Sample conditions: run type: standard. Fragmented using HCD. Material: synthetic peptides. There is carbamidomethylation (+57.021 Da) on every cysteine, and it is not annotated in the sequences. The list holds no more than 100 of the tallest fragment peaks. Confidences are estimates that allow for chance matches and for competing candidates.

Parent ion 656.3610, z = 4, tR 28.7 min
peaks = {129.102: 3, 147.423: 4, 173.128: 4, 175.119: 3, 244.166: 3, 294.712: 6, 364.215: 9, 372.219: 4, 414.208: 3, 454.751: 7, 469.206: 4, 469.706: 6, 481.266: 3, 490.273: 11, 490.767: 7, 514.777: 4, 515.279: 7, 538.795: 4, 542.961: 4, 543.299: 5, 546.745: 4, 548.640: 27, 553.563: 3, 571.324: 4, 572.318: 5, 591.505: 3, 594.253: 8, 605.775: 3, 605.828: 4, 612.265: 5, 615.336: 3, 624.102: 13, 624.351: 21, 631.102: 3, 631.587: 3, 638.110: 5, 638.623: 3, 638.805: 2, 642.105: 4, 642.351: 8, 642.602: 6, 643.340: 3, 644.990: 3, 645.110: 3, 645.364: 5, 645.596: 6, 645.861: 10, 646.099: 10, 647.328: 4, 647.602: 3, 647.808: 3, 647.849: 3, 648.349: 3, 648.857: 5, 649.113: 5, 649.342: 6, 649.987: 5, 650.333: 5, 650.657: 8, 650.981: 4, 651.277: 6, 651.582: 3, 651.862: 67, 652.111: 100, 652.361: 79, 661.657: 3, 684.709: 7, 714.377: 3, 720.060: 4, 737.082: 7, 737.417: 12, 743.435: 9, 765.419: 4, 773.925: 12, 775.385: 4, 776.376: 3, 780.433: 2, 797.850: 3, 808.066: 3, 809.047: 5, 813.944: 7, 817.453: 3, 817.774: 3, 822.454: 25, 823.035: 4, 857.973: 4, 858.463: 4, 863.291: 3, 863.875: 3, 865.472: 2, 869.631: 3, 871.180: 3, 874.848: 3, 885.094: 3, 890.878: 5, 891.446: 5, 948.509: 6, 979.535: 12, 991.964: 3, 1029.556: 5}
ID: EAGRPGVLQAPPGSPRPLDRPEGLR [0.90]
Mods: none
Monoisotopic mass: 2621.4150 Da
Mass error: -0.0 ppm
Matched intensity: 60%
Measured neutral mass: 2621.415 Da
Labelled peaks: 175.119 = y1, 364.215 = y6²⁺, 414.208 = b4, 454.751 = b9²⁺, 481.266 = b10-H2O²⁺, 490.273 = b10²⁺, 538.795 = b11²⁺, 548.640 = y15³⁺, 571.324 = y5, 572.318 = y16³⁺, 624.102 = y24⁴⁺, 624.351 = y24⁴⁺ 13C, 649.342 = b7-H2O, 650.333 = b7-NH3, 651.862 = p-H2O⁴⁺, 652.111 = p-NH3⁴⁺, 652.361 = p-NH3⁴⁺ 13C, 684.709 = b20³⁺, 737.082 = y21³⁺, 737.417 = y21³⁺ 13C, 765.419 = y14-NH3²⁺, 773.925 = y14²⁺, 780.433 = b8, 813.944 = y15-NH3²⁺, 822.454 = y15²⁺, 857.973 = y16²⁺, 948.509 = b19²⁺, 979.535 = b10